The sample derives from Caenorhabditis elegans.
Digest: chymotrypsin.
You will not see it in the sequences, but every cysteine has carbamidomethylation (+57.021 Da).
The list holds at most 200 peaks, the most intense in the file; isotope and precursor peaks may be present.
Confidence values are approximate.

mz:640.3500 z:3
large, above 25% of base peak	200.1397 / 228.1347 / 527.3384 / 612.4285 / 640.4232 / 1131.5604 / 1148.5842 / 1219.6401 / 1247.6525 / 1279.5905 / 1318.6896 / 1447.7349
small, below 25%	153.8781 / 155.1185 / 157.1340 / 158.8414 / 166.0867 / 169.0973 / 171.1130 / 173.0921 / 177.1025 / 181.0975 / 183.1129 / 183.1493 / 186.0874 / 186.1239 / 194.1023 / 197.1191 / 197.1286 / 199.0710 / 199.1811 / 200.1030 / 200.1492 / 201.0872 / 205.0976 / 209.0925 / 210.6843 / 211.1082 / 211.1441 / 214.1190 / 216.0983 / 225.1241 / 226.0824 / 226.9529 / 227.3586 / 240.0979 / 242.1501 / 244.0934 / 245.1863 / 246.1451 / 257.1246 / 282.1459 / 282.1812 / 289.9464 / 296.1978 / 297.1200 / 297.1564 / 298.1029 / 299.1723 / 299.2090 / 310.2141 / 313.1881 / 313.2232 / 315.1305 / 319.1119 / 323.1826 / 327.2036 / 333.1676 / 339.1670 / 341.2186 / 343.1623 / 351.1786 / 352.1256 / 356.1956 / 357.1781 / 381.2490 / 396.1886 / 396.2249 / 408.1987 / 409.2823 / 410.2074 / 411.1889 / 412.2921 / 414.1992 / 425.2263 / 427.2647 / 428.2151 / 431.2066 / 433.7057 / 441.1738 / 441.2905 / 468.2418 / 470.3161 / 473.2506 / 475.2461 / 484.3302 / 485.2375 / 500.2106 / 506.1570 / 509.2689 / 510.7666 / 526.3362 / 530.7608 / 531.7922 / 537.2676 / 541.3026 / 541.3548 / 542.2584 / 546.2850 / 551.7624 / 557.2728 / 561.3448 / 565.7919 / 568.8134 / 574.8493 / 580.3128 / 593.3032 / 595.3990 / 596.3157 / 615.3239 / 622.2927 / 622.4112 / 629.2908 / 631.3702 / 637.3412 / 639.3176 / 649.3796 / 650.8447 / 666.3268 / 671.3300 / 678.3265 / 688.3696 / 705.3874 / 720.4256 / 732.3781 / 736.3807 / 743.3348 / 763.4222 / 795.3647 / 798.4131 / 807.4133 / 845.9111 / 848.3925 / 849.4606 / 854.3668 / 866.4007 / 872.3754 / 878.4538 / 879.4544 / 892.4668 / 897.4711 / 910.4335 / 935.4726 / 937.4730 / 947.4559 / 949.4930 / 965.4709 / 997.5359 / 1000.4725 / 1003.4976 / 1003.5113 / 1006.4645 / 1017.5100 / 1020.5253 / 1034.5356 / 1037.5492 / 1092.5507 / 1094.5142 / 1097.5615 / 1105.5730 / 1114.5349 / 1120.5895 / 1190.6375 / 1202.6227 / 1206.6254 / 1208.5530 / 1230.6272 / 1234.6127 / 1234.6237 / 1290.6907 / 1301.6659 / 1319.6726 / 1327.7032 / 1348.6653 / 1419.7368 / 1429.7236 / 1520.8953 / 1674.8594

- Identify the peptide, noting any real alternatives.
  NVHGKINEGAQVAEINLL 0.99

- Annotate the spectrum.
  {"171.11": "int(VA)", "173.09": "int(AE-CO)", "186.12": "a2", "200.10": "int(AQ)", "200.14": "int(IN-CO)", "201.09": "int(AE)", "214.12": "b2", "216.10": "int(NE-CO)", "226.08": "int(NE-H2O)", "228.13": "int(IN)", "244.09": "int(NE)", "245.19": "y2", "257.12": "int(GAQ)", "299.17": "int(AQV)", "299.21": "int(GKI)", "323.18": "a3", "333.17": "b3-H2O", "339.17": "int(INE-H2O)", "341.22": "y3-H2O", "351.18": "b3", "356.20": "int(GAQV)", "357.18": "int(INE)", "408.20": "b4", "414.20": "int(INEG)", "428.22": "int(QVAE)", "475.25": "b9++", "510.77": "b10++", "565.79": "b11-H2O++", "615.32": "b12-H2O++", "631.37": "b6-H2O", "649.38": "b6", "650.84": "b13-H2O++", "763.42": "b7", "892.47": "b8", "949.49": "b9", "1003.50": "b10-NH3", "1020.53": "b10", "1120.59": "a11", "1131.56": "b11-NH3", "1148.58": "b11", "1230.63": "b12-NH3", "1247.65": "b12", "1290.69": "a13", "1301.67": "b13-NH3", "1318.69": "b13", "1419.74": "a14", "1429.72": "b14-H2O", "1447.73": "b14", "1674.86": "b16"}

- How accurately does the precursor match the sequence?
  Taking 640.3497 as the calculated m/z, the error equals +0.5 ppm.

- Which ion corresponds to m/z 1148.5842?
  m/z 1148.5842 represents b11, namely the first 11 residues (NVHGKINEGAQ), charge 1+.

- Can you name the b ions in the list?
  b2, b3, b4, b6, b7, b8, b9, b10, b11, b12, b13, b14 and b16.

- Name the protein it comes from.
  Galectin (lec-4, Q9GNP5), residues 29 to 46.